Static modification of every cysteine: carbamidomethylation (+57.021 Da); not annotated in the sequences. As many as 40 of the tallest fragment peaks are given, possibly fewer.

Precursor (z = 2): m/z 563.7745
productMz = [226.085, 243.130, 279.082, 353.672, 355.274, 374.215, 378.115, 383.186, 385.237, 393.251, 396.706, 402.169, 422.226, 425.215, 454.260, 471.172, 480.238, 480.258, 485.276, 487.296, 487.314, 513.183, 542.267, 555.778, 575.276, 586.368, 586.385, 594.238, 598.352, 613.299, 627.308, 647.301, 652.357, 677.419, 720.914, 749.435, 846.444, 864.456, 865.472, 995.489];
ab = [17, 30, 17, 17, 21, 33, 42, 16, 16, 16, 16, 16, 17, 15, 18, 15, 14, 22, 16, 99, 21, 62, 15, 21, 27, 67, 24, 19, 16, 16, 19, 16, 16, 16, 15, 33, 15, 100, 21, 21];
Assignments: 374.215: y3 +AQR; 487.296: y4 +L; 586.368: y5 +V; 749.435: y6 +Y; 864.456: y7 +D; 995.489: y8 +M; 378.115: b3 +MMD; 846.444: y7-H2O
Best hit: MMDYVLAQR
Estimated probability: 99%
Lower-ranked matches: nothing close
Precursor mass error: +3.0 ppm
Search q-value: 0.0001
Protein's organism: Brucella abortus
Observed mass: 1125.534 Da
Order taken from the database: A7-R9

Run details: The specimen is from Brucella abortus. Recorded for this sample: material: cell lysate; extract: Strep-tag affinity pull-down of MpcA (MagStrep XT beads). Peptides were produced with trypsin as the protease. Measured on timsTOF Pro.